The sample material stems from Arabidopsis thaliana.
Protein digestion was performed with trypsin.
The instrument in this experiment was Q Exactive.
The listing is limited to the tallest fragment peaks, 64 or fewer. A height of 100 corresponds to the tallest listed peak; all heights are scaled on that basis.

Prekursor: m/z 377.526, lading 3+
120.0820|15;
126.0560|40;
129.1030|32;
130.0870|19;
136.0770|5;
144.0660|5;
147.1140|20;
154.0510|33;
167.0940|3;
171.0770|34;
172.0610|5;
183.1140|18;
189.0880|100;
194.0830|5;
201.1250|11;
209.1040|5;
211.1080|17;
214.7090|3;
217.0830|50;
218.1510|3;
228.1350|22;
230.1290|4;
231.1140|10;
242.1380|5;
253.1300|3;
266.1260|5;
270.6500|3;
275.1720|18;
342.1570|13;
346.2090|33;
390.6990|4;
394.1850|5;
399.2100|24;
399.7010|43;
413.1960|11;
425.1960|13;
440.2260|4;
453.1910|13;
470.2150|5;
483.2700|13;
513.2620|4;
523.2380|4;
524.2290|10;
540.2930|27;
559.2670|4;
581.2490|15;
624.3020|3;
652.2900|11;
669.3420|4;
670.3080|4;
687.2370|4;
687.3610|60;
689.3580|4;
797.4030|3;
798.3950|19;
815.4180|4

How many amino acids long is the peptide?
11 amino acid residues.

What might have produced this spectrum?
SEVQFGHAGAK (almost certain, 99%)

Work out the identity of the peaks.
120.0820: imm(F)
129.1030: y1-H2O
130.0870: y1-NH3
147.1140: y1
189.0880: a2
201.1250: y2-NH3
209.1040: int. HA
217.0830: b2
218.1510: y2
228.1350: int. VQ
242.1380: y5^2
266.1260: int. GHA
270.6500: y6^2
275.1720: y3
342.1570: int. FGH
346.2090: y4
399.7010: y8-NH3^2
413.1960: int. FGHA
470.2150: int. QFGH
483.2700: y5
513.2620: y10-H2O^2
540.2930: y6
687.3610: y7
798.3950: y8-NH3
815.4180: y8

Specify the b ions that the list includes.
b2.

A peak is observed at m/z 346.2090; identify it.
m/z 346.2090 is identified as y4, representing the last 4 residues (AGAK), charge 1+.